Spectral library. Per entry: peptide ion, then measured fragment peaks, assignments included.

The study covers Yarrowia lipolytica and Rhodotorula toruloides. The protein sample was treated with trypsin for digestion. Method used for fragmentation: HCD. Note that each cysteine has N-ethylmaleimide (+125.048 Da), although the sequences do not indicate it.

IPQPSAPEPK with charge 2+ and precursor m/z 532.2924
115.086	3	?
129.101	3	y1-H2O
131.080	3	SA-CO internal
147.112	3	y1
159.075	3	SA internal
167.080	2	?
173.127	1	?
183.148	7	a2
184.107	2	?
198.123	6	PQ-CO internal
211.143	8	b2
212.102	5	?
215.138	5	?
226.117	37	PQ internal
226.154	3	y2-H2O
227.101	2	PE internal
243.133	3	?
244.164	26	y2
276.166	1	?
321.191	5	b3-H2O
324.145	2	?
339.202	8	b3
363.194	4	y7^2+
367.159	2	?
371.191	2	?
401.695	4	?
418.218	14	y8-H2O^2+
427.223	2	y8^2+
439.701	2	?
467.237	8	y9-NH3^2+
470.260	11	y4
475.750	75	y9^2+
481.238	2	PQPSA internal
482.223	5	PSAPE internal
488.249	1	?
506.256	4	b5-NH3
524.230	3	?
541.298	2	y5
545.282	3	?
546.284	3	?
592.273	2	?
594.325	3	b6
617.320	2	?
628.328	5	y6
691.376	5	b7
691.875	18	?
692.343	6	?
693.336	2	?
707.348	5	?
718.371	2	?
725.381	100	y7
741.340	3	?
748.896	3	?
803.365	2	?
804.337	2	?
820.409	22	?
821.397	3	?
833.393	2	?
835.430	3	y8-H2O
836.414	11	y8-NH3
853.439	12	y8
904.430	3	?
949.435	4	?
950.487	8	y9
Est. probability: 99%

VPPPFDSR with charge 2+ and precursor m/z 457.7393
110.070	3	?
120.080	3	immonium F
122.875	2	?
126.054	4	?
129.101	26	?
130.086	6	?
136.075	4	?
143.117	3	?
147.112	6	?
157.096	9	?
169.133	26	a2
170.995	3	?
171.146	3	?
175.118	8	y1
175.592	3	?
178.315	8	?
195.111	3	PP internal
197.127	16	b2
222.252	3	?
228.487	3	?
238.960	3	?
262.149	23	y2
311.152	6	y5^2+
313.188	4	?
340.952	4	?
359.678	41	y6^2+
383.154	4	?
391.211	6	?
408.204	58	y7^2+
408.648	6	?
439.622	6	?
488.281	15	?
524.247	4	y4
554.256	6	PPPFD internal
601.366	6	?
605.341	4	?
621.297	25	y5
653.325	4	b6
658.385	24	?
701.331	4	?
718.350	100	y6
757.456	16	?
760.397	6	?
815.399	8	y7
Est. probability: 99%

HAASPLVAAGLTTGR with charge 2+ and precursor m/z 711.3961
110.070	27	immonium H
111.198	3	?
116.242	3	?
120.080	4	?
125.750	3	?
125.779	4	?
147.111	4	?
153.115	4	?
171.076	4	?
175.118	10	y1
178.322	20	?
181.108	19	a2
197.129	8	LT-H2O internal
209.102	70	b2
215.138	14	LT internal
242.051	4	?
262.130	21	b3-H2O
280.140	17	b3
349.162	19	b4-H2O
367.172	29	b4
446.212	4	b5-H2O
548.325	5	?
599.786	5	?
604.339	6	y6
667.376	6	?
675.382	8	y7
676.376	10	b7
680.387	8	?
693.386	9	?
702.393	36	p-H2O^2+
746.421	14	y8
830.374	5	?
831.375	9	?
845.479	7	y9
890.495	5	?
902.496	24	?
931.431	5	?
932.430	11	?
968.016	6	?
1055.625	90	y11
1142.654	47	y12
1178.483	8	?
1179.505	6	?
1213.695	100	y13
1284.737	30	y14
Est. probability: 99%